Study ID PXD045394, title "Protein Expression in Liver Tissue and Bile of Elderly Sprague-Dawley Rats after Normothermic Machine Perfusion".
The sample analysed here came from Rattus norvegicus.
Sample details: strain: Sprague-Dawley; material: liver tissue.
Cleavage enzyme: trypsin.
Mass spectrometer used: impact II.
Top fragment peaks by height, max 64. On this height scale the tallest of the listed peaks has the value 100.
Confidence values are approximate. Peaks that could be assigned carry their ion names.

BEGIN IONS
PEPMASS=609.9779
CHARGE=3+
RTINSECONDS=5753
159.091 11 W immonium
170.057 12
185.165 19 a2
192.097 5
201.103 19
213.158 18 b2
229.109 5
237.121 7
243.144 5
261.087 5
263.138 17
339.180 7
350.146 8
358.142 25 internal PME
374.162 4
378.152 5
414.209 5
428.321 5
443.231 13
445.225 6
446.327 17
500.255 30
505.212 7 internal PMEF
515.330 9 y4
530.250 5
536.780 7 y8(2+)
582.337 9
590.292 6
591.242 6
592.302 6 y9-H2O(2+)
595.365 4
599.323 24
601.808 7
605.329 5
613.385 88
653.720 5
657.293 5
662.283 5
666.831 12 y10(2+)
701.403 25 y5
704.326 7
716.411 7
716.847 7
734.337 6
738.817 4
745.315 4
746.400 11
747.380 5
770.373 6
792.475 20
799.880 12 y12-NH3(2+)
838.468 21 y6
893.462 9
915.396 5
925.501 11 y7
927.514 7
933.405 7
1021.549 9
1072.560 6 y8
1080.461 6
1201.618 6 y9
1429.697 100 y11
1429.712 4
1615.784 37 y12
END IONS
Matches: {"LVWPMEFSHWLNLR": "99%"}
Mods: none
Formula: C88H126N22O19S
Monoisotopic mass: 1826.9290 Da
Explained intensity: 42%
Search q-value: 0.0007
Source protein: UDP-glucuronosyltransferase (Ugt2b34, D4A132)
Position in protein: 29-42
Measured neutral mass: 1826.912 Da